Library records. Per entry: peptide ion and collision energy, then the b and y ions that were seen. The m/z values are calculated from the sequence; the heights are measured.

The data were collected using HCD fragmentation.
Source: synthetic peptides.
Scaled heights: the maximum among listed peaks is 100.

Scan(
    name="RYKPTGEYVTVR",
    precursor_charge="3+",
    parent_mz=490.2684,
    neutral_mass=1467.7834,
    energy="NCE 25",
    peaks=[
    (175.119,35,"y1"),
    (188.121,1,"y3 2+"),
    (224.637,2,"b3 2+"),
    (237.655,6,"y4 2+"),
    (273.163,19,"b4 2+"),
    (274.187,11,"y2"),
    (319.187,15,"y5 2+"),
    (320.172,12,"b2"),
    (323.687,31,"b5 2+"),
    (352.198,17,"b6 2+"),
    (375.235,92,"y3"),
    (383.708,2,"y6 2+"),
    (416.719,100,"b7 2+"),
    (448.267,41,"b3"),
    (474.303,98,"y4"),
    (498.251,66,"b8 2+"),
    (511.269,30,"y9 2+"),
    (547.785,24,"b9 2+"),
    (575.317,4,"y10 2+"),
    (598.309,10,"b10 2+"),
    (637.367,72,"y5"),
    (646.367,4,"b5"),
    (647.843,4,"b11 2+"),
    (656.848,3,"y11 2+"),
    (703.389,6,"b6"),
    (766.409,15,"y6"),
    (823.431,43,"y7"),
    (832.431,11,"b7"),
    (924.479,11,"y8"),
    (995.495,3,"b8")
]
)

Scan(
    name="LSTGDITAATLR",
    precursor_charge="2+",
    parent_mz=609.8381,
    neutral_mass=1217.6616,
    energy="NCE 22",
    peaks=[
    (175.119,5,"y1"),
    (201.123,34,"b2"),
    (288.203,6,"y2"),
    (302.171,2,"b3"),
    (359.193,8,"b4"),
    (373.232,1,"y7 2+"),
    (389.251,14,"y3"),
    (459.256,1,"y9 2+"),
    (460.288,25,"y4"),
    (474.219,21,"b5"),
    (509.780,72,"y10 2+"),
    (531.325,33,"y5"),
    (553.296,23,"y11 2+"),
    (587.304,21,"b6"),
    (632.373,100,"y6"),
    (688.351,6,"b7"),
    (745.457,34,"y7"),
    (759.388,5,"b8"),
    (830.425,3,"b9"),
    (860.484,20,"y8"),
    (917.505,44,"y9"),
    (931.473,2,"b10"),
    (1018.553,52,"y10"),
    (1044.557,1,"b11"),
    (1105.585,18,"y11")
]
)

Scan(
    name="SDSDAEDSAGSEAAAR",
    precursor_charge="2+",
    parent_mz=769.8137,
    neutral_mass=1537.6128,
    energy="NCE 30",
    peaks=[
    (175.119,10,"y1"),
    (203.066,33,"b2"),
    (246.156,11,"y2"),
    (290.098,8,"b3"),
    (317.193,15,"y3"),
    (388.230,19,"y4"),
    (405.125,25,"b4"),
    (476.162,28,"b5"),
    (517.273,14,"y5"),
    (604.305,15,"y6"),
    (605.205,18,"b6"),
    (661.326,87,"y7"),
    (668.784,6,"y14 2+"),
    (720.232,11,"b7"),
    (732.363,53,"y8"),
    (807.264,6,"b8"),
    (819.396,63,"y9"),
    (934.422,100,"y10"),
    (1063.465,65,"y11"),
    (1134.502,33,"y12"),
    (1249.529,15,"y13"),
    (1336.561,4,"y14")
]
)

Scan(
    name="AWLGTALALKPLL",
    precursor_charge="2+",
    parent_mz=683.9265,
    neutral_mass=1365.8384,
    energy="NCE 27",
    peaks=[
    (132.102,3,"y1"),
    (245.186,2,"y2"),
    (258.124,100,"b2"),
    (342.239,48,"y3"),
    (371.208,17,"b3"),
    (428.229,7,"b4"),
    (470.334,32,"y4"),
    (513.311,1,"b10 2+"),
    (529.277,6,"b5"),
    (555.368,6,"y11 2+"),
    (561.837,2,"b11 2+"),
    (583.418,19,"y5"),
    (600.314,12,"b6"),
    (618.379,1,"b12 2+"),
    (648.408,2,"y12 2+"),
    (654.455,29,"y6"),
    (713.398,8,"b7"),
    (767.539,28,"y7"),
    (784.435,11,"b8"),
    (838.576,19,"y8"),
    (897.519,10,"b9"),
    (939.624,11,"y9"),
    (996.645,47,"y10"),
    (1025.614,3,"b10"),
    (1109.729,28,"y11"),
    (1122.667,1,"b11"),
    (1235.751,1,"b12")
]
)

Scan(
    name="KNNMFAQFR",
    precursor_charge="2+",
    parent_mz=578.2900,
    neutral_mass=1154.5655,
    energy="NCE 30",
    peaks=[
    (175.119,14,"y1"),
    (243.145,9,"b2"),
    (322.187,7,"y2"),
    (357.188,4,"b3"),
    (450.246,9,"y3"),
    (488.229,4,"b4"),
    (521.283,33,"y4"),
    (635.297,3,"b5"),
    (668.352,58,"y5"),
    (706.334,2,"b6"),
    (799.392,32,"y6"),
    (834.393,2,"b7"),
    (913.435,63,"y7"),
    (981.461,2,"b8"),
    (1027.478,100,"y8")
]
)

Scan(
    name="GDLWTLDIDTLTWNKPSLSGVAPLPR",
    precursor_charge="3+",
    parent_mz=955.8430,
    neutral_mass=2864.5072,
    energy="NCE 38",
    peaks=[
    (175.119,15,"y1"),
    (272.172,12,"y2"),
    (286.140,27,"b3"),
    (472.219,9,"b4"),
    (482.309,15,"y4"),
    (553.346,11,"y5"),
    (573.267,7,"b5"),
    (611.369,4,"y12 2+"),
    (652.414,3,"y6"),
    (709.436,8,"y7"),
    (796.468,14,"y8"),
    (909.552,4,"y9"),
    (919.020,3,"y17 2+"),
    (976.534,3,"y18 2+"),
    (996.584,11,"y10"),
    (1033.076,3,"y19 2+"),
    (1093.636,100,"y11"),
    (1221.731,17,"y12"),
    (1335.774,20,"y13"),
    (1521.854,12,"y14"),
    (1622.901,12,"y15")
]
)

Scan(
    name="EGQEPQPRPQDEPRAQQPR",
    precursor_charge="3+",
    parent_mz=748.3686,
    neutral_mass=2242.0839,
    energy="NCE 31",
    peaks=[
    (272.172,5,"y2"),
    (315.130,3,"b3"),
    (426.744,100,"y7 2+"),
    (444.173,3,"b4"),
    (491.265,50,"y8 2+"),
    (661.334,6,"y11 2+"),
    (986.467,4,"b17 2+"),
    (1262.576,26,"b11"),
    (1391.619,18,"b12")
]
)

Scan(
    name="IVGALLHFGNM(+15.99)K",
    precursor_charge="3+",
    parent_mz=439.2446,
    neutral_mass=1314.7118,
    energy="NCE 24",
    peaks=[
    (147.113,1,"y1"),
    (213.160,12,"b2"),
    (270.181,1,"b3"),
    (294.148,1,"y2"),
    (341.218,2,"b4"),
    (375.174,6,"y6 2+"),
    (408.191,1,"y3"),
    (431.716,5,"y7 2+"),
    (454.302,1,"b5"),
    (465.213,5,"y4"),
    (488.258,5,"y8 2+"),
    (552.287,100,"y10 2+"),
    (601.821,36,"y11 2+"),
    (612.281,11,"y5"),
    (749.340,15,"y6"),
    (862.424,6,"y7"),
    (1046.545,1,"y9")
]
)

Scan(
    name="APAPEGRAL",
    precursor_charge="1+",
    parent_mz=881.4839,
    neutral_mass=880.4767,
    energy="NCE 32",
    peaks=[
    (169.097,15,"b2"),
    (240.134,11,"b3"),
    (337.187,6,"b4"),
    (359.240,7,"y3"),
    (416.262,100,"y4"),
    (466.230,20,"b5"),
    (523.251,8,"b6"),
    (642.357,49,"y6"),
    (679.352,63,"b7"),
    (713.394,32,"y7"),
    (750.389,23,"b8"),
    (810.447,11,"y8")
]
)

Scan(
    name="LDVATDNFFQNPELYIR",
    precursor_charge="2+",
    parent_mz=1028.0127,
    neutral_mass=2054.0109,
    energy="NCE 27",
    peaks=[
    (175.119,23,"y1"),
    (229.118,12,"b2"),
    (288.203,25,"y2"),
    (328.187,33,"b3"),
    (399.224,13,"b4"),
    (451.266,43,"y3"),
    (500.271,8,"b5"),
    (564.350,19,"y4"),
    (615.298,7,"b6"),
    (693.393,6,"y5"),
    (729.341,8,"b7"),
    (790.446,100,"y6"),
    (828.904,2,"y13 2+"),
    (864.423,3,"y14 2+"),
    (876.410,18,"b8"),
    (904.489,62,"y7"),
    (913.957,2,"y15 2+"),
    (1023.478,5,"b9"),
    (1032.547,52,"y8"),
    (1151.537,5,"b10"),
    (1179.616,69,"y9"),
    (1265.580,6,"b11"),
    (1326.684,23,"y10"),
    (1440.727,19,"y11"),
    (1491.675,1,"b13"),
    (1555.754,23,"y12"),
    (1604.759,1,"b14"),
    (1656.802,20,"y13"),
    (1727.839,6,"y14"),
    (1767.822,1,"b15")
]
)

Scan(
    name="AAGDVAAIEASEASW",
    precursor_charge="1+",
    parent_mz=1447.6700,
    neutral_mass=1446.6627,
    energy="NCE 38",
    peaks=[
    (143.081,37,"b2"),
    (200.103,10,"b3"),
    (205.097,10,"y1"),
    (292.129,10,"y2"),
    (315.130,100,"b4"),
    (414.198,85,"b5"),
    (485.235,87,"b6"),
    (556.273,43,"b7"),
    (669.357,4,"b8"),
    (798.399,2,"b9")
]
)

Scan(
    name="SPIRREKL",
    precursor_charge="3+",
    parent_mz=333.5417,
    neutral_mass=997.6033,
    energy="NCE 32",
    peaks=[
    (132.102,11,"y1"),
    (185.092,4,"b2"),
    (305.693,4,"b5 2+"),
    (351.224,15,"y5 2+"),
    (370.214,6,"b6 2+"),
    (407.767,37,"y6 2+"),
    (434.262,8,"b7 2+"),
    (456.293,100,"y7 2+"),
    (545.341,5,"y4")
]
)